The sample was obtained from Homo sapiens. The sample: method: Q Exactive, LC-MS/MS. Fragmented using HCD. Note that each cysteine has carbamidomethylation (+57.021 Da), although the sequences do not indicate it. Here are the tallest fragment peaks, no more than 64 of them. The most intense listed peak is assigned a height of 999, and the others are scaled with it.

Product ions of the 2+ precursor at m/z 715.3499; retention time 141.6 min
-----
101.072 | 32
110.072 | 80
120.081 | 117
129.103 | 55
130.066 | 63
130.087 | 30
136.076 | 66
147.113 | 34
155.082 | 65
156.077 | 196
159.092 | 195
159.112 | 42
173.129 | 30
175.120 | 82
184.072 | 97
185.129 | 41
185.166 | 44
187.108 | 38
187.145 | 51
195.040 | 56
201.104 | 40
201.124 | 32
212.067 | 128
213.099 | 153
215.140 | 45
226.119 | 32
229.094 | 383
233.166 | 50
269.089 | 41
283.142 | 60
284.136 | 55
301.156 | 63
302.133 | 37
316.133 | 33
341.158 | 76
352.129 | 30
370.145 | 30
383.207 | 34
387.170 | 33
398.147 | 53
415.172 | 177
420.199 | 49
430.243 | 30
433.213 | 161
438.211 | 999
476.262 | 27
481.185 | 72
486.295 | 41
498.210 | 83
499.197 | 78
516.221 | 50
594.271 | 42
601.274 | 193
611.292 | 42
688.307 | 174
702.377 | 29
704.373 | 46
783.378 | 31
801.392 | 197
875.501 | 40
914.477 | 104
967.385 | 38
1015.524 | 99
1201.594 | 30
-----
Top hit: NNWTLLSYPGAGH - 99%
PTMs: none
Theoretical neutral mass: 1428.6786 Da
Mass error: +4.6 ppm
Backbone bonds with an ion: 11 of 12
Protein match: Bile acid-CoA:amino acid N-acyltransferase (BAAT, Q14032)
Position in protein: 350-362
Order taken from the database: none
Peak assignments: 110.072 imm H; 136.076 imm Y; 155.082 int. PG; 156.077 y1; 159.092 imm W; 173.129 int. LS-CO; 187.145 int. TL-CO; 201.124 int. LS; 212.067 b2-NH3; 213.099 y2; 215.140 int. TL; 226.119 int. PGA; 229.094 b2; 283.142 int. PGAG; 284.136 y3; 341.158 y4; 398.147 b3-NH3; 415.172 b3; 438.211 y5; 498.210 b4-H2O; 499.197 b4-NH3; 516.221 b4; 601.274 y6; 611.292 b5-H2O; 688.307 y7; 783.378 y8-H2O; 801.392 y8; 914.477 y9; 1015.524 y10; 1201.594 y11